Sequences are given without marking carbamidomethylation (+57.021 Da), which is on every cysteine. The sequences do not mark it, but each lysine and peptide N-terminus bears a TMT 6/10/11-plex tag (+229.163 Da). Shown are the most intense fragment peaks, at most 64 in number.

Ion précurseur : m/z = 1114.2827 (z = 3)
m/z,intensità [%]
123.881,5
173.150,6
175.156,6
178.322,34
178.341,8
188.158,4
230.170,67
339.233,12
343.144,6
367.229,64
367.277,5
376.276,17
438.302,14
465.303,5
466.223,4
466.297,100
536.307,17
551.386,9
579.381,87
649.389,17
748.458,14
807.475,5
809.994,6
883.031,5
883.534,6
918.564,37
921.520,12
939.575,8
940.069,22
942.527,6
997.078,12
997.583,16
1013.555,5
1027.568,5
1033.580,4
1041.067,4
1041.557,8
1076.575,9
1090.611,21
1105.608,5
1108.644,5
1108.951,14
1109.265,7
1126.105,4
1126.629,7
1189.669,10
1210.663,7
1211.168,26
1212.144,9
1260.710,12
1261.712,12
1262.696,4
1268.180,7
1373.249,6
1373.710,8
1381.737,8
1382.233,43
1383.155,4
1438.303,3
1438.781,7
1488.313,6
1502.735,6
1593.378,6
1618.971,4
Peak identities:
m/z 376.276: y1 +K
m/z 536.307: y2 +C
m/z 649.389: y3 +L
m/z 748.458: y4 +V
m/z 918.564: y6 +GI
m/z 1033.580: y7 +D
m/z 1090.611: y8 +G
m/z 1189.669: y9 +V
m/z 1260.710: y10 +A
m/z 883.031: y12^2 +FK
m/z 939.575: y13^2 +L
m/z 997.078: y14^2 +D
m/z 1210.663: y18^2
m/z 1381.737: y21^2 +PMN
m/z 367.229: b1 +H
m/z 466.297: b2 +V
m/z 579.381: b3 +I
m/z 807.475: b5 +PM
m/z 921.520: b6 +N
m/z 1041.067: b14^2
m/z 1076.575: b15^2 +A
m/z 1212.144: b18^2 +VGD
m/z 339.233: a1
m/z 438.302: a2
m/z 551.386: a3
m/z 343.144: int(PMN)
m/z 230.170: tag ion
m/z 883.534: y12^2 M+1
m/z 997.583: y14^2 M+1
m/z 1261.712: y10 M+1
Top candidate: HVIPMNPNTDDLFKAVGDGIVLCK, 99%
Formula: C141[13C]12H249N34[15N]3O41S2 | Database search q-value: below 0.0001 | Protein's organism: Homo sapiens | Observed mass: 3339.826 Da | Residues whose order the peaks leave open: P4-M5, P7-D10, F13-K14, G19-I20

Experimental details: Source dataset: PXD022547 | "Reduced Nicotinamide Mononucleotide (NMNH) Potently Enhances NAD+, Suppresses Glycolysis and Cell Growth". Origin (species): Homo sapiens. Enzyme used for proteolysis: trypsin. MS instrument: Orbitrap Fusion Lumos | fragmentation: HCD.